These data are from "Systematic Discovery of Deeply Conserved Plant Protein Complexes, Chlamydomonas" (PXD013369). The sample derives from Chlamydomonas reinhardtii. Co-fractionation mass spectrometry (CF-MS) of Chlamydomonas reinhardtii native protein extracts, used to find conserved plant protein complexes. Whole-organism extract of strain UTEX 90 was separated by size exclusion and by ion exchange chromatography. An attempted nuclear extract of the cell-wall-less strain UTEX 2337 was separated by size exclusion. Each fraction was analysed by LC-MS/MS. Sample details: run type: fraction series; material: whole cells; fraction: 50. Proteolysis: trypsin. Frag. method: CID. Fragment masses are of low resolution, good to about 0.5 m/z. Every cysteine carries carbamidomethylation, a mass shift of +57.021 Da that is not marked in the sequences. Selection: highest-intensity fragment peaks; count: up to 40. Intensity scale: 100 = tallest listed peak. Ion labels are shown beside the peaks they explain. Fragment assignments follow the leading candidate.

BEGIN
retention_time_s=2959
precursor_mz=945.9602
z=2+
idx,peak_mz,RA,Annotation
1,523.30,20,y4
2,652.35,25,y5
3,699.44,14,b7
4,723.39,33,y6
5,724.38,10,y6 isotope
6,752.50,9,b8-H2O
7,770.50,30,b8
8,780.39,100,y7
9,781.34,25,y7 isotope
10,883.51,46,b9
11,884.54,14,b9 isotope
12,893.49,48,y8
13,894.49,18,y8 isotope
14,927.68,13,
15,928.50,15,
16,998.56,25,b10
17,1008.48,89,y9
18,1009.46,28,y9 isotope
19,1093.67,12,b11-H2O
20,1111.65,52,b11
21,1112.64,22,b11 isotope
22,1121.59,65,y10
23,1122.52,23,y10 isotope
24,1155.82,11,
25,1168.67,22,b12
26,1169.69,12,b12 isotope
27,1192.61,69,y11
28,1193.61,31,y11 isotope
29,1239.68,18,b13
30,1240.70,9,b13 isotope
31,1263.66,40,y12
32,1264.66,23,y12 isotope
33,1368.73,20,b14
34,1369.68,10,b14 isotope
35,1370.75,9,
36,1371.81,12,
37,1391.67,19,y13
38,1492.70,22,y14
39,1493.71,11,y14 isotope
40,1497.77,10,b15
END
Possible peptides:
#1 GVEITQAALDLGAEECSK	99%
Modifications: only the fixed ones | Mass error: +0.9 ppm | Share of listed intensity explained: 94% | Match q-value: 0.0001 | From protein: CR084 protein (CHLRE_10g458550v5, Q84X70) | Protein's organism: Chlamydomonas reinhardtii | Precursor neutral mass: 1889.906 Da | Residues the ladder does not order: G1-I4, C16-K18